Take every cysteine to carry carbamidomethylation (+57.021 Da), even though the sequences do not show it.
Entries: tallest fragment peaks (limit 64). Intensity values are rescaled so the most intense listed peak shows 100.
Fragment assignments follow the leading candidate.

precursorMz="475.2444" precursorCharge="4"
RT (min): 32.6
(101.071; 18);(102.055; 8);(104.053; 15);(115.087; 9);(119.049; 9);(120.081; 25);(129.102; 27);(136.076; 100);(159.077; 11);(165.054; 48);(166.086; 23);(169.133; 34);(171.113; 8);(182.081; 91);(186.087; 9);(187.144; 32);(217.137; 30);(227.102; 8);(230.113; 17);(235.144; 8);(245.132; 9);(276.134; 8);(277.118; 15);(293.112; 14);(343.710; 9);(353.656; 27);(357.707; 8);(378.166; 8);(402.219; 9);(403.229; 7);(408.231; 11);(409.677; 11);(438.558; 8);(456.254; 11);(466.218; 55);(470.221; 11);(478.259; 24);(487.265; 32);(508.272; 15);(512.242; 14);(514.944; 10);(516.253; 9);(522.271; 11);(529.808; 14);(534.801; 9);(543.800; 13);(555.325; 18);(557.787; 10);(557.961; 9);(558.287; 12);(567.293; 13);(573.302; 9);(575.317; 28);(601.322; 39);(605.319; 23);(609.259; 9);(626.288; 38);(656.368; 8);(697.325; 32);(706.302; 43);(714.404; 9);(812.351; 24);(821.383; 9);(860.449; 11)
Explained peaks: 136.076 is Imm-Y, 182.081 is y1, 601.322 is b11^2, 626.288 is y5, 487.265 is b9^2, 697.325 is y6, 812.351 is y7, 478.259 is b9-H2O^2, 512.242 is y4, 408.231 is b7^2, 470.221 is b4-NH3, 514.944 is b14^3, 534.801 is b10-H2O^2, 609.259 is y5-NH3, 714.404 is b6, 357.707 is b6^2, 171.113 is b2
Likeliest peptide: IGCRKVTGTLDANRSSY
Probability: 0.99
PTMs: only the fixed ones; Precursor mass error: +0.5 ppm; Matched intensity: 38%; Bonds covered: 10 of 16; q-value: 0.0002; Taxon: Homo sapiens; Precursor neutral mass: 1896.948 Da; Stretches of unproven order: I1-G2, C3-V6, G8-T9

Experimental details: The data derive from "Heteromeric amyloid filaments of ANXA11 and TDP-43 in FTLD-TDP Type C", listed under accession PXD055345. The sample comes from Homo sapiens. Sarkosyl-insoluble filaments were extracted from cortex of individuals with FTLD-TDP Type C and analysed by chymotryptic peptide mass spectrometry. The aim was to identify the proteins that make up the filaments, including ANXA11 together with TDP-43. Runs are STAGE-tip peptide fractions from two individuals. The sample: material: prefrontal cortex, sarkosyl-insoluble filament extract; clinical group: FTLD-TDP type C; extract: sarkosyl-insoluble, chymotrypsin digest; fraction: 1. Peptides were produced with chymotrypsin as the protease. Acquired on Q Exactive Plus with HCD.